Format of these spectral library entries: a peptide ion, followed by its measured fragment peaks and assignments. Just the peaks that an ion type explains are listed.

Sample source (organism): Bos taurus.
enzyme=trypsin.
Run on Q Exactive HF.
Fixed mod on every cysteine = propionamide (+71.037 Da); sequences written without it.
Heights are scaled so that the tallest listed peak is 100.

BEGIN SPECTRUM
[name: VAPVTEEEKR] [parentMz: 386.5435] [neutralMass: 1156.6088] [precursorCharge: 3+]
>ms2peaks
(84.045 7%) <E-H2O immonium>, (84.081 8%) <K-NH3 immonium>, (102.055 7%) <E immonium>, (112.086 3%) <R-NH3 immonium>, (141.102 6%) <internal AP-CO>, (143.118 73%) <a2>, (158.092 4%) <y1-NH3>, (169.097 5%) <internal AP>, (169.133 84%) <internal PV-CO>, (171.113 43%) <b2>
(173.128 4%) <internal VT-CO>, (175.119 32%) <y1>, (197.129 34%) <internal PV>, (201.123 13%) <internal VT>, (203.103 5%) <internal TE-CO>, (207.627 12%) <y3-H2O(2+)>, (216.632 6%) <y3(2+)>, (231.098 5%) <internal TE>, (258.146 3%) <internal EK>, (298.176 5%) <internal PVT>
(303.214 19%) <y2>, (329.842 100%) <y8(3+)>, (336.672 4%) <y5-H2O(2+)>, (345.674 3%) <y5(2+)>, (396.198 38%) <y6(2+)>, (432.257 7%) <y3>, (445.732 22%) <y7(2+)>, (494.258 47%) <y8(2+)>, (529.776 4%) <y9(2+)>, (561.298 15%) <y4>
(690.344 14%) <y5>, (773.376 4%) <y6-H2O>, (791.389 72%) <y6>, (890.459 16%) <y7>
END SPECTRUM
ID confidence: 0.99